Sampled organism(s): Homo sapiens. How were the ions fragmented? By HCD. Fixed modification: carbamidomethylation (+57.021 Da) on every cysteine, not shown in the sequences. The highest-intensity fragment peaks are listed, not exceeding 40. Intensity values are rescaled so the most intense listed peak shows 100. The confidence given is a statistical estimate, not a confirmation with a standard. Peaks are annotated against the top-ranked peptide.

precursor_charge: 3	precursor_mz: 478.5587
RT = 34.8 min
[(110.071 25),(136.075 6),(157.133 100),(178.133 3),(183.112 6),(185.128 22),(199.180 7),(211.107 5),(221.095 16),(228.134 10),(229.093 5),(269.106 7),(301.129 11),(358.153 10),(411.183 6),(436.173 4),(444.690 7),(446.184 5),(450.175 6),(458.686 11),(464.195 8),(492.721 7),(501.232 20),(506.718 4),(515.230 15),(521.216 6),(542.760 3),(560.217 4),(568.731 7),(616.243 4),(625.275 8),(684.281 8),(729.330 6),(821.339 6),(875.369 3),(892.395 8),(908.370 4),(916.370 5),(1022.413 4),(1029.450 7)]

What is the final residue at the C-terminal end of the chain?
A = alanine.

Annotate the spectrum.
110.07 immonium H, 136.08 immonium Y, 157.13 a2, 185.13 b2, 221.10 y2, 228.13 internal LN, 229.09 internal NN, 269.11 internal HM, 301.13 internal HY, 358.15 y3, 464.20 internal HYY, 521.22 y4, 560.22 y9-NH3++, 568.73 y9++, 625.28 y10++, 684.28 y5, 821.34 y6, 908.37 y7, 1022.41 y8

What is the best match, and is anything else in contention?
ALLNNSHYYHMA
Probability correct: 0.99